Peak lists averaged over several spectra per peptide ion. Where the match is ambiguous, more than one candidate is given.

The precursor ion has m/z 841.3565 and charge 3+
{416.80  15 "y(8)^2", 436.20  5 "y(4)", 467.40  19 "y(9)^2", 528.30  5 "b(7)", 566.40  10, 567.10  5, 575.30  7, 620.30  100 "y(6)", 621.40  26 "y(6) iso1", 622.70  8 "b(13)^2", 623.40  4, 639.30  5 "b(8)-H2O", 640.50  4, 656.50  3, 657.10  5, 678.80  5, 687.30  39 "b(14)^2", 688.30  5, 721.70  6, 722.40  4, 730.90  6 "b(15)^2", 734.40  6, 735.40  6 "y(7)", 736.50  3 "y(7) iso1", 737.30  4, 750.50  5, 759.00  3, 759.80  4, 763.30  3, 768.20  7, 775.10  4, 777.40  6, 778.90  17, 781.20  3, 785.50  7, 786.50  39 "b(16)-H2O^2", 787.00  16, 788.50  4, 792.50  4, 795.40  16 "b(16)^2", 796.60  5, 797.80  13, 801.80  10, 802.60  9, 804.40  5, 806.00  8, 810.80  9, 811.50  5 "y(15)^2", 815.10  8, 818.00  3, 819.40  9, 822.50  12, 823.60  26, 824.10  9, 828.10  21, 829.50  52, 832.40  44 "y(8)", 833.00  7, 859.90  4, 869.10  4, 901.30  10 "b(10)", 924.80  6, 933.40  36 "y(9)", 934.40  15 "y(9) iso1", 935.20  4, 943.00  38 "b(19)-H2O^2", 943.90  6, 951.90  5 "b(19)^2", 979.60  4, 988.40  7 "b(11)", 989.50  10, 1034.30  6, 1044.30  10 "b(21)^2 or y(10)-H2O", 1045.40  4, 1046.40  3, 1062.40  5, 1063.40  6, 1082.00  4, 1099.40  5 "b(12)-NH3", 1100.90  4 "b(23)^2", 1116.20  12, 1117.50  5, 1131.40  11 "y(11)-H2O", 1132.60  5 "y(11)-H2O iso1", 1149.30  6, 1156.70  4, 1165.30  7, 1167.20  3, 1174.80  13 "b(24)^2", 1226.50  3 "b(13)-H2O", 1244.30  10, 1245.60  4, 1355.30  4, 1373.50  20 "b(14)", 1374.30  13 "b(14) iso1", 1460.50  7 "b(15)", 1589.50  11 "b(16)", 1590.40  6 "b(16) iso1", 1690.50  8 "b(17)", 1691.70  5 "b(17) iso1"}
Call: IGGGGGEEEDSQQESETPDPSGGFR [0.99]
Modified residues: none | Molecular formula: C101H152N30O46 | Calculated mass: 2521.0477 Da | Explained intensity: 55% | Stretches of unproven order: I1-E7, E8-D10, P20-S21

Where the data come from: This one is from Rattus norvegicus. MS2 fragmentation method: CID. Fragment tolerance: 0.5 m/z.